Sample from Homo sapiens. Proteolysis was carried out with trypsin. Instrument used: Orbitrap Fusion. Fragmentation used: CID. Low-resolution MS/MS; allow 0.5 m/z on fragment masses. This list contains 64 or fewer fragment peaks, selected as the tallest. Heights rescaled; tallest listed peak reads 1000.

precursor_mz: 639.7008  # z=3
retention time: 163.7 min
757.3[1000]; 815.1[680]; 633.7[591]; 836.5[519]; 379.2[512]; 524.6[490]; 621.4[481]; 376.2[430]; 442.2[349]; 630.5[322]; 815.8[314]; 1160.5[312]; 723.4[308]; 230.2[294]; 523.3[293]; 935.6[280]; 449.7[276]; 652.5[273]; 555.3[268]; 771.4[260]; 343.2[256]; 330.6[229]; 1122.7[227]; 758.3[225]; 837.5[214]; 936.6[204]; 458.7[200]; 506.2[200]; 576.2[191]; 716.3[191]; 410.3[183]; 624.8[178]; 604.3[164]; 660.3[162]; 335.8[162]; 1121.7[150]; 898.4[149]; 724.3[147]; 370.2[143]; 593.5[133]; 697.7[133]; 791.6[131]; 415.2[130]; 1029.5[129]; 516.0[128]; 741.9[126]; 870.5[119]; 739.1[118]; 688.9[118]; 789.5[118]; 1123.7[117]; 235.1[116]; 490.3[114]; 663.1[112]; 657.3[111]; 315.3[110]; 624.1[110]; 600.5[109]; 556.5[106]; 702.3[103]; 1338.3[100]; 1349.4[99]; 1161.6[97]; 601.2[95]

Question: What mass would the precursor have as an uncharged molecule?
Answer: M = (m/z − 1.00728) × 3 = 1916.081 Da.

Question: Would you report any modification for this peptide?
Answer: Yes (a TMT 6/10/11-plex tag on the N-terminus, carbamidomethylation on C4 and a TMT 6/10/11-plex tag on K13).

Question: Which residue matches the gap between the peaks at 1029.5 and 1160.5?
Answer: A gap of 131.0 fits methionine (M), residue mass 131.0.

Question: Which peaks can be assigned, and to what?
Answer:
376.2: y1 +K[+229.1629]
523.3: y2 +F
660.3: y3 +H
330.6: y3(2+)
757.3: y4 +P
379.2: y4(2+)
601.2: y8(2+)
716.3: b5
458.7: b7(2+) +LS
1029.5: b8 +L
1160.5: b9 +M
697.7: b11(2+) +PH
771.4: b12(2+) +F
898.4: b7-18
449.7: b7-18(2+)
688.9: b11-18(2+)
415.2: b6(2+) or a3
506.2: y2-17 or b8-18(2+)
633.7: precursor-18(3+)
758.3: y4 13C
1161.6: b9 13C

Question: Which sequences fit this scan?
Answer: [+229.1629]-VGGC[+57.0215]LLSLMPHFK[+229.1629]
Estimated confidence: 99%

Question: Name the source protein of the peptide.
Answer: Rho guanine nucleotide exchange factor 6 (ARHGEF6, Q15052), residues 316 to 328.

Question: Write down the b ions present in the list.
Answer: b5, b7, b8, b9, b11 and b12.

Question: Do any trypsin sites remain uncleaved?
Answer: No, none.

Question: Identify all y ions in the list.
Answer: y1, y2, y3, y4 and y8.